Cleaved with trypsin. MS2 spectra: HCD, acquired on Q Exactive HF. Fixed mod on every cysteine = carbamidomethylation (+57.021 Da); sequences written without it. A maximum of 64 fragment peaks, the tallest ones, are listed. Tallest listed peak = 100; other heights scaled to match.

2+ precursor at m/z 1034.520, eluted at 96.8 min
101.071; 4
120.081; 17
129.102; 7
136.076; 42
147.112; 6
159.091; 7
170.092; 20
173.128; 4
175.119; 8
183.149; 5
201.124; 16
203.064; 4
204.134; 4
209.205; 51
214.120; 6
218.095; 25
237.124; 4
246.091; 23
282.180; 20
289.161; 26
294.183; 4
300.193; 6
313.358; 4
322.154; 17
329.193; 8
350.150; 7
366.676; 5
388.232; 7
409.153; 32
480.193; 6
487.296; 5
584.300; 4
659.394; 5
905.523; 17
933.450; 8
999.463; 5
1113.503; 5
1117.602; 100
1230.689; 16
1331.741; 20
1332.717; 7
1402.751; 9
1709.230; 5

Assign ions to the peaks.
175.119 (y1), 289.161 (y3), 388.232 (y4), 487.296 (y5), 905.523 (y9), 1117.602 (y11), 1230.689 (y12), 1331.741 (y13), 1402.751 (y14), 350.150 (b2), 933.450 (b8-H2O), 322.154 (a2), 214.120 (internal-VGG), 101.071 (imm Q), 120.081 (imm F), 136.076 (imm Y), 159.091 (imm W)

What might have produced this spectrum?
{"WYSTQATLPDGTFIVVGGR": "90%"}

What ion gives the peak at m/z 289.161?
The ion y3 accounts for m/z 289.161: the last 3 residues (GGR), charge 1+.